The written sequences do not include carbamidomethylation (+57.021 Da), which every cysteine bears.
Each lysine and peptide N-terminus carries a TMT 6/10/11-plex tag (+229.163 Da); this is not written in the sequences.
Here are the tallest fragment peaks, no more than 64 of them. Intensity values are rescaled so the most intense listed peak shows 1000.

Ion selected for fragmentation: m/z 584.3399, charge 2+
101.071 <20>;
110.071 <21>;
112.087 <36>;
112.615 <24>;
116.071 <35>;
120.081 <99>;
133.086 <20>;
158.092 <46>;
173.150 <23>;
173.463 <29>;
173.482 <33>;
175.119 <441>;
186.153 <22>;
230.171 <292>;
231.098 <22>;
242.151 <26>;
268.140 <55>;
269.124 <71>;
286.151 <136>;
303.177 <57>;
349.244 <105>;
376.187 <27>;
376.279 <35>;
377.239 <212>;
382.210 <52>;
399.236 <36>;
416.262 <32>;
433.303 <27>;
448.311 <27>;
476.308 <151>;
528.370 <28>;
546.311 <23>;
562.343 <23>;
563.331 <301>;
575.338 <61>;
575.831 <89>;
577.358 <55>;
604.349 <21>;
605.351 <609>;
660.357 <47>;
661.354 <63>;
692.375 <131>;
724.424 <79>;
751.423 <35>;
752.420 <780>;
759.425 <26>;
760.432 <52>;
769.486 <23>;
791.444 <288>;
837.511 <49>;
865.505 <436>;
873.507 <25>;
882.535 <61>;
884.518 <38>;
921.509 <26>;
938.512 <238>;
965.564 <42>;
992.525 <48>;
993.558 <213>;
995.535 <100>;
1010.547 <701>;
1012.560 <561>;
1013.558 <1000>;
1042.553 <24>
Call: FVEFLQR
Match probability: 99%
Also possible: n/a
Modified residues: only the fixed ones
Chemical formula: C53[13C]4H87N12[15N]O13
Monoisotopic mass: 1166.6651 Da
Bond coverage: 6 of 6
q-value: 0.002
From protein: Importin subunit alpha (CHLRE_04g215850v5, A8J9Q1)
Location: 121-127
Protein's organism: Chlamydomonas reinhardtii
Residues the ladder does not order: none
Interpreted peaks:
175.119,y1
303.177,y2
416.262,y3
563.331,y4
692.375,y5
791.444,y6
377.239,b1
476.308,b2
605.351,b3
752.420,b4
865.505,b5
993.558,b6
158.092,y1-NH3
286.151,y2-NH3
399.236,y3-NH3
349.244,a1
448.311,a2
577.358,a3
724.424,a4
837.511,a5
965.564,a6
575.338,p-H2O^2+
575.831,p-NH3^2+
242.151,int LQ
376.187,int VEF
101.071,immonium Q
112.087,immonium R-NH3
120.081,immonium F
230.171,cleaved tag

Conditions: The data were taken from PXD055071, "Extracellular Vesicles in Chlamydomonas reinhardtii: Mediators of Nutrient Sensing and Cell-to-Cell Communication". The sample originates from Chlamydomonas reinhardtii. Sample details: material: extracellular vesicles from culture medium. Proteolysis was carried out with trypsin. Mass spectrometer: Orbitrap Fusion. Fragmentation method: HCD.